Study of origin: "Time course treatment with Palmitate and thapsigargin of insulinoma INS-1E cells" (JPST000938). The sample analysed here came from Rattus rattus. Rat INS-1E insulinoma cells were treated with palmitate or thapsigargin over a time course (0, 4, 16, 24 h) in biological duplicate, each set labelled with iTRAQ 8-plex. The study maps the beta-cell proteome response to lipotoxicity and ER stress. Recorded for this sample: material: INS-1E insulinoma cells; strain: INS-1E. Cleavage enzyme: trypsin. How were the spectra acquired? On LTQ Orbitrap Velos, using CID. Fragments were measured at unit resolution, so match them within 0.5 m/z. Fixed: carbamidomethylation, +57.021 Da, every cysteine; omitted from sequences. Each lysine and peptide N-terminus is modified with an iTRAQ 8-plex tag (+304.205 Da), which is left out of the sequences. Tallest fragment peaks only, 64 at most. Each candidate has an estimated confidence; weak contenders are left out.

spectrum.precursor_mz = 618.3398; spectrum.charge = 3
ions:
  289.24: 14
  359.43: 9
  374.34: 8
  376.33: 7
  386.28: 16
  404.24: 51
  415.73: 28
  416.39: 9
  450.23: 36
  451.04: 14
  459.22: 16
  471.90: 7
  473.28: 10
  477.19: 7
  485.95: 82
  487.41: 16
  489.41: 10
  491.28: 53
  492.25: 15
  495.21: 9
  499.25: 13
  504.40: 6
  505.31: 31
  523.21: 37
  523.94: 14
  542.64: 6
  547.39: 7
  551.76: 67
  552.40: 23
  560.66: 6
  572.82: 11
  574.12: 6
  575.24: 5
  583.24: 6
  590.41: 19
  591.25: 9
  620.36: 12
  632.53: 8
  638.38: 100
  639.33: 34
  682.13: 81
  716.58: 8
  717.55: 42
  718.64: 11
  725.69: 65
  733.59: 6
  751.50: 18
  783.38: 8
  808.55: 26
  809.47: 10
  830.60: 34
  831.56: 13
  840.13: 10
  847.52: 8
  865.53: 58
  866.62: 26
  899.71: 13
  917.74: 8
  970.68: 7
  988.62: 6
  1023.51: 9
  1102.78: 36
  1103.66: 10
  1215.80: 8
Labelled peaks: 289.24 y3 +GGR, 404.24 y4 +D, 491.28 y5 +S, 638.38 y6 +F, 751.50 y7 +L, 808.55 y8 +G, 865.53 y9 +G, 1023.51 y11 +SA, 376.33 b1 +A, 489.41 b2 +L, 717.55 b4 +EV, 359.43 b4 2+, 830.60 b5 +L, 917.74 b6 +S, 988.62 b7 +A, 523.21 b8 2+ +G, 1102.78 b9 +G, 551.76 b9 2+, 1215.80 b10 +L, 682.13 b11 2+ +F, 725.69 b12 2+ +S, 783.38 b13 2+ +D, 840.13 b15 2+ +GG, 386.28 y4-H2O, 473.28 y5-H2O, 620.36 y6-H2O, 733.59 y7-H2O, 847.52 y9-H2O, 899.71 b6-H2O, 970.68 b7-H2O, 716.58 b12-H2O 2+, 590.41 a3, 492.25 y5 isotope, 639.33 y6 isotope, 718.64 b4 isotope, 809.47 y8 isotope, 831.56 b5 isotope, 866.62 y9 isotope, 1103.66 b9 isotope
Leading candidate: ALEVLSAGGLFSDGGR
Confidence in the match: 99%
Modified residues: only the fixed ones | Theoretical neutral mass: 1851.9997 Da | Mass error: -1.2 ppm | Intensity explained: 72% | Source protein: Fatty-acid amide hydrolase 1 (Faah, P97612) | Location: 371-386 | Observed mass: 1851.998 Da | Peptide ends: one end was not made by the enzyme | Residues the ladder does not order: E3-V4